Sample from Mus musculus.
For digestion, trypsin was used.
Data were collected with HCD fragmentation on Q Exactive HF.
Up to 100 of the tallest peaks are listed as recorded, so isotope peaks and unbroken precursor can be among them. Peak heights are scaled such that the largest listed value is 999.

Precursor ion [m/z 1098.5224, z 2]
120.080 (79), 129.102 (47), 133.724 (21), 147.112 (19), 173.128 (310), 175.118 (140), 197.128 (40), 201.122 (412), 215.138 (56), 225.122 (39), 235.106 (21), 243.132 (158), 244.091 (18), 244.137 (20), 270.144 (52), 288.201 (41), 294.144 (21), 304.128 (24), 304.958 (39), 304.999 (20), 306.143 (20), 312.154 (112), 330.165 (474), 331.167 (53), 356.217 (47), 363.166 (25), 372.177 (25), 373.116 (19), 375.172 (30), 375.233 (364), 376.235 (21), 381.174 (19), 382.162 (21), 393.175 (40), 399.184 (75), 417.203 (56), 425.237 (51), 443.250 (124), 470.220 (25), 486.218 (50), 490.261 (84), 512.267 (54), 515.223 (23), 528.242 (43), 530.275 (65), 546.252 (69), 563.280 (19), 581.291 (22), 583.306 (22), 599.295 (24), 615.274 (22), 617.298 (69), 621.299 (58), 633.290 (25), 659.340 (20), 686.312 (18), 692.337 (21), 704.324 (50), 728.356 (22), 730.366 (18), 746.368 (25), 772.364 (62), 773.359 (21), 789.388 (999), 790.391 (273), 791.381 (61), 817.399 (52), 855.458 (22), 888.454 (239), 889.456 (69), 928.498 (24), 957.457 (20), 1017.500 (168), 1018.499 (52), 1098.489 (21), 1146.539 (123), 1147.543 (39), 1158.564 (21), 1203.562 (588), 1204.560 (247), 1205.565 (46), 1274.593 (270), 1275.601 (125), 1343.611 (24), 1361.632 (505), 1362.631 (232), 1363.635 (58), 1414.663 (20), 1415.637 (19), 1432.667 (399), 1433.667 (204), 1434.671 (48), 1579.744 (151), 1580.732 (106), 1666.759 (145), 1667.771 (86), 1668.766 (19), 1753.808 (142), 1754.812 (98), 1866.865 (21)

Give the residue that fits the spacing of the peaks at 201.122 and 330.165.
They sit 129.043 apart, and that matches glutamate (E) (residue mass 129.043).

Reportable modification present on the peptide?
No reportable modification.

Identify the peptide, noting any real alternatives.
1. SLELSSFASAGEEVPAMDSLR, probability 0.99

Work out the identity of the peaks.
120.080 [imm. F], 173.128 [a(2)], 175.118 [y(1)], 197.128 [internal VP], 201.122 [b(2)], 215.138 [internal LE-28], 225.122 [internal LE-18], 235.106 [internal SF], 243.132 [internal LE], 244.137 [internal LE iso1], 288.201 [y(2)], 306.143 [internal SFA], 312.154 [b(3)-18], 330.165 [b(3)], 331.167 [b(3) iso1], 356.217 [internal LEL], 375.233 [y(3)], 376.235 [y(3) iso1], 393.175 [internal SSFA], 425.237 [b(4)-18], 443.250 [b(4)], 490.261 [y(4)], 512.267 [b(5)-18], 530.275 [b(5)], 599.295 [b(6)-18], 615.274 [internal PAMDSL], 621.299 [y(5)], 692.337 [y(6)], 746.368 [b(7)-18], 772.364 [y(7)-17], 789.388 [y(7)], 790.391 [y(7) iso1], 817.399 [b(8)-18], 888.454 [y(8)], 889.456 [y(8) iso1], 1017.500 [y(9)], 1018.499 [y(9) iso1], 1146.539 [y(10)], 1147.543 [y(10) iso1], 1203.562 [y(11)], 1204.560 [y(11) iso1], 1205.565 [y(11) iso2], 1274.593 [y(12)], 1275.601 [y(12) iso1], 1343.611 [y(13)-18], 1361.632 [y(13)], 1362.631 [y(13) iso1], 1363.635 [y(13) iso2], 1414.663 [y(14)-18], 1415.637 [y(14)-17], 1432.667 [y(14)], 1433.667 [y(14) iso1], 1434.671 [y(14) iso2], 1579.744 [y(15)], 1666.759 [y(16)], 1667.771 [y(16) iso1], 1668.766 [y(16) iso2], 1753.808 [y(17)], 1754.812 [y(17) iso1], 1866.865 [y(18)]

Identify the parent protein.
Phosphatidylinositol-3,5-bisphosphate 3-phosphatase MTMR3 (Mtmr3, Q8K296), residues 647 to 667.

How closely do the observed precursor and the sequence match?
m/z (calc) = 1098.5281; error = -5.2 ppm.

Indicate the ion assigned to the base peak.
mz=789.388; ion=y(7); description=the last 7 residues (PAMDSLR), charge 1+

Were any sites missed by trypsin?
None.